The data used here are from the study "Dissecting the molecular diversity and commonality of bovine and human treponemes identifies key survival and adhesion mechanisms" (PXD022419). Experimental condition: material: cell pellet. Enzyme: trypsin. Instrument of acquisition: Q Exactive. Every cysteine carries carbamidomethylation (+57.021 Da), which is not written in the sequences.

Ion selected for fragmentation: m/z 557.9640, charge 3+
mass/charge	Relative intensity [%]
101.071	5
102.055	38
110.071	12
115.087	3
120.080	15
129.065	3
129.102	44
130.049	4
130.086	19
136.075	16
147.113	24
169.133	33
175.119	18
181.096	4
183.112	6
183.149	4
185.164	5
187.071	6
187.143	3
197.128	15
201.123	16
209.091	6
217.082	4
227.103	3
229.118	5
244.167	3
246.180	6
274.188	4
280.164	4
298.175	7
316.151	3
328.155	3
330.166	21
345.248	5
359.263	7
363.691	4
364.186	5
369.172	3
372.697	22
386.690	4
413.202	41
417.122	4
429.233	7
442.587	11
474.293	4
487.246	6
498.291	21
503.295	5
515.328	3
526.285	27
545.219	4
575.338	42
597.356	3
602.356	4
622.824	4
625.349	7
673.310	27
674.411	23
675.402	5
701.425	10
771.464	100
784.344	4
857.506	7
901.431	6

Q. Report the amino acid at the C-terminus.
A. It is lysine (K).

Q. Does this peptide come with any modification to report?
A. Reportable modification: yes; deamidation on N4.

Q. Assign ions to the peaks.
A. y1 +K 147.113; y2 +V 246.180; y3 +L 359.263; y4 +D 474.293; y5 +T 575.338; y6 +V 674.411; y7 +P 771.464; b2^2 +KK 129.102; b4 +DN[Deamidated] 487.246; b6 +GE 673.310; b7^2 +V 386.690; b8 +E 901.431; y1-NH3 130.086; b6-H2O^2 328.155; int. PV-CO 169.133; int. VT-H2O 183.112; int. GE 187.071; int. PV 197.128; int. VT 201.123; int. EP-H2O 209.091; int. TD 217.082; int. EP 227.103; int. EV 229.118; int. PVT-H2O 280.164; int. PVT 298.175; int. VTD 316.151; int. TDL 330.166; int. PVTD 413.202; int. DN[Deamidated]GE 417.122; int. VTDL 429.233; int. PVTDL 526.285; int. PVTDLV 625.349; Imm-E 102.055

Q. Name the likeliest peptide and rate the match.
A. KKDN[Deamidated]GEVEPVTDLVK
Confidence: 0.95

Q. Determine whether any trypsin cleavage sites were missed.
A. 2 missed, following K1 and K2.